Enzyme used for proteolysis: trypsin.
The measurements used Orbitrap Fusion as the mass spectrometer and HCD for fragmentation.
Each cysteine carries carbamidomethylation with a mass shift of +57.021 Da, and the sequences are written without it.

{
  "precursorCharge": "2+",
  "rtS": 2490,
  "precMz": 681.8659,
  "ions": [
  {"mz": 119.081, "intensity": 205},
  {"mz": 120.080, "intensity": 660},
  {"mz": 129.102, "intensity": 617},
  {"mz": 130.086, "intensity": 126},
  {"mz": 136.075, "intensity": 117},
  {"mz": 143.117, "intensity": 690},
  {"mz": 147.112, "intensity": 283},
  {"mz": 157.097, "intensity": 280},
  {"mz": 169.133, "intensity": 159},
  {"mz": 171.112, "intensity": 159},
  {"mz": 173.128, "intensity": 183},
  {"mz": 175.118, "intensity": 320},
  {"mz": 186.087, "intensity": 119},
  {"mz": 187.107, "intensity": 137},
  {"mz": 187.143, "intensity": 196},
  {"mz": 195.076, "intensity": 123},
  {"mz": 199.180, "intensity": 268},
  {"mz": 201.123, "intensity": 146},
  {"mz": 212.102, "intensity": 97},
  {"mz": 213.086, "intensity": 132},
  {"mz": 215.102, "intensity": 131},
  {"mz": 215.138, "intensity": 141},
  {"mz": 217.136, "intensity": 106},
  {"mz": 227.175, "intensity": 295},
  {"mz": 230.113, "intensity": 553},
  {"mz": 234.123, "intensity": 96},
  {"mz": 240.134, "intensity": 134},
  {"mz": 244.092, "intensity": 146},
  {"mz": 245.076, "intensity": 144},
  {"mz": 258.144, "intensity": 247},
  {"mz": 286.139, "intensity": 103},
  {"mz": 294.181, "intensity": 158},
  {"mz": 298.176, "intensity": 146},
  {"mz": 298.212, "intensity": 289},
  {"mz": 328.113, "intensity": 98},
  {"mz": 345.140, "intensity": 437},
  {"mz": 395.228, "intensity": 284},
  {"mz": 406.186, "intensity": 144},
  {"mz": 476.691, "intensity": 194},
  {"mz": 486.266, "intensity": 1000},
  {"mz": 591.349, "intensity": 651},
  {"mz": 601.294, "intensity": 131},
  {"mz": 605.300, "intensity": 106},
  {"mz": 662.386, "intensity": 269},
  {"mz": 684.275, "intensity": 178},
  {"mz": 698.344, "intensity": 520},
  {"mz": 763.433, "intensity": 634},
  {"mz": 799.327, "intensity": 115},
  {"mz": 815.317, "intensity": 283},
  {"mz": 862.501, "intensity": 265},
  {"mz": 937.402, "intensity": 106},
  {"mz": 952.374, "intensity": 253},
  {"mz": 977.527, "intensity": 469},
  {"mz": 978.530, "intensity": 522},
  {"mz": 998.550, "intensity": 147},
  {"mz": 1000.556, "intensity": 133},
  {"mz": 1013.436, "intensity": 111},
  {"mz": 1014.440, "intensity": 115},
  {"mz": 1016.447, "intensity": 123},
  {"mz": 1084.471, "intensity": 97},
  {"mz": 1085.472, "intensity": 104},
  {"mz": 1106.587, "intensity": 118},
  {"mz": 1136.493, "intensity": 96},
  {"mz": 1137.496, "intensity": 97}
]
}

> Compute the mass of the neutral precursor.
The m/z less the proton mass (1.00728), all multiplied by 2, is 1361.717 Da.

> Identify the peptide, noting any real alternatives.
#1 GVTQDVTAPFTVK (99%)

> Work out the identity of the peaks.
F immonium (120.080); a2 (129.102); y1-NH3 (130.086); y1 (147.112); b2 (157.097); b3-H2O (240.134); b3 (258.144); internal TQD (345.140); y5 (591.349); y6 (662.386); y7 (763.433); y8 (862.501); y9 (977.527); y9 isotope (978.530)

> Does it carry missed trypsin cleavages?
Zero.

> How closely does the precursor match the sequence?
Expected m/z 681.8668; deviation -1.3 ppm.